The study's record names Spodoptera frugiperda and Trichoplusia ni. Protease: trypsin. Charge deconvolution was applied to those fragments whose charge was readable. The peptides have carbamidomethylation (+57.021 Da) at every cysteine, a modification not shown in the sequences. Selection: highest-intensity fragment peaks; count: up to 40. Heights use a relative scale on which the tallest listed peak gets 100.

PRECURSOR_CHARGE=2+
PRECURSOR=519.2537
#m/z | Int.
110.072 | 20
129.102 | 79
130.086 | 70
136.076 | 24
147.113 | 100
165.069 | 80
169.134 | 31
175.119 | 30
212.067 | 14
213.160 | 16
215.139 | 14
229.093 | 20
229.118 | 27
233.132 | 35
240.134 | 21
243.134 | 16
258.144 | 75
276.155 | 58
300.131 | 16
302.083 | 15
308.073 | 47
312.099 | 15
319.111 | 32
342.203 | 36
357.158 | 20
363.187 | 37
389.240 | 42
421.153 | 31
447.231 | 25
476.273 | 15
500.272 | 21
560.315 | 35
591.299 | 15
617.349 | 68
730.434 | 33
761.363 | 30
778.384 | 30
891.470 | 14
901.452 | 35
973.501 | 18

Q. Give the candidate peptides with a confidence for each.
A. M[Oxidation]CLVEIEK
Probability correct: 0.99
Alternative assignments: none close

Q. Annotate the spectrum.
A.
* 129.102 = y1-H2O
* 130.086 = y1-NH3
* 147.113 = y1
* 213.160 = int. LV
* 215.139 = int. EI-CO
* 229.118 = int. VE
* 243.134 = int. EI
* 258.144 = y2-H2O
* 276.155 = y2
* 308.073 = b2
* 342.203 = int. LVE
* 357.158 = b3-CH4SO
* 389.240 = y3
* 421.153 = b3
* 500.272 = y4-H2O
* 617.349 = y5
* 730.434 = y6